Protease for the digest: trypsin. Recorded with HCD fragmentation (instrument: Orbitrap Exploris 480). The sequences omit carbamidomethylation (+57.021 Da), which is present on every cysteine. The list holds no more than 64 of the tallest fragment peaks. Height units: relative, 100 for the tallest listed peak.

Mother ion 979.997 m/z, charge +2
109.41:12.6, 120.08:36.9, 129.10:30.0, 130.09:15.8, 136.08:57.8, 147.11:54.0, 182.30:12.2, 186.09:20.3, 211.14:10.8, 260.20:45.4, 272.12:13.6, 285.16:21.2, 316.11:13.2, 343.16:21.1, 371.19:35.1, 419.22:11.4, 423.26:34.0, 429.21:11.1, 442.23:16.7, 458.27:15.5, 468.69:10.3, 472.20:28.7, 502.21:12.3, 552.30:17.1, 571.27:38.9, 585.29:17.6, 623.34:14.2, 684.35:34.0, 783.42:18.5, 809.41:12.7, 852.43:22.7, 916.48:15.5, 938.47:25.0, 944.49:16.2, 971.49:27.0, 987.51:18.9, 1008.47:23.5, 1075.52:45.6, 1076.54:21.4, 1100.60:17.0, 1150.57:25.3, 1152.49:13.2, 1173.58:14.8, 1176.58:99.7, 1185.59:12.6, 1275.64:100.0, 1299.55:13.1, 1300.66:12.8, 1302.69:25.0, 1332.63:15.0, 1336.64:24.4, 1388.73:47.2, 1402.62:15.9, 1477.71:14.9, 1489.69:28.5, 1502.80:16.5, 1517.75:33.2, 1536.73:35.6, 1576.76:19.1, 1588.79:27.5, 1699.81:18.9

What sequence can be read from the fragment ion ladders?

The precursor at m/z 979.997 with charge 2+ has a neutral mass of 1957.979 Da.

y series from the C-terminal end, starting value H2O + H+ (19.018):
y1 147.11: +128.09 = K
y2 260.20: +113.09 = L/I
y3 423.26: +163.06 = Y
y4 552.30: +129.04 = E
y5 623.34: +71.04 = A
y6 809.41: +186.07 = W
y7 938.47: +129.06 = E
y8 1075.52: +137.05 = H
y9 1176.58: +101.06 = T
y10 1275.64: +99.06 = V
y11 1388.73: +113.09 = L/I
Step from the last y ion to MH+: 570.26 = unidentified residues

Reading from the N-terminal end, the b series starts at a proton (1.007):
b(n) 371.19: +370.18 = unidentified residues
b(n) 442.23: +71.04 = A
b(n) 571.27: +129.04 = E
b(n) 684.35: +113.08 = L/I
b(n) 783.42: +99.07 = V
b(n) 1150.57: +367.15 = unidentified residues
b(n) 1336.64: +186.07 = W
b(n) 1536.73: +200.09 = possibly A + E (order not shown)
b(n) 1699.81: +163.08 = Y
From the last b ion to the whole peptide (MH+ - H2O): 241.17 = possibly K + L/I (order not shown)

These singly charged ions give only part of the sequence: (370.18 Da)AELVTHEWAEYLK. Read L as L or I.

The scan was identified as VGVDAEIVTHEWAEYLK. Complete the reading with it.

370.18: VGVD, 370.185 by calculation
Calculated mass 1957.979 Da; observed 1957.979 Da.

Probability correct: 0.99
Fragment matches: a(2) (129.10), y(1)-NH3 (130.09), Imm-Y (136.08), y(1) (147.11), y(2) (260.20), internal GVD (272.12), internal DAE (316.11), internal GVDA (343.16), b(4) (371.19), y(3) (423.26), b(5) (442.23), y(4) (552.30), b(6) (571.27), y(5) (623.34), b(7) (684.35), b(8) (783.42), y(6) (809.41), y(14)++ (852.43), y(7) (938.47), precursor-NH3++ (971.49), y(8) (1075.52), b(11) (1150.57), y(9) (1176.58), y(10) (1275.64), b(12) (1336.64), y(11) (1388.73), y(12) (1517.75), b(14) (1536.73), y(13) (1588.79), b(15) (1699.81)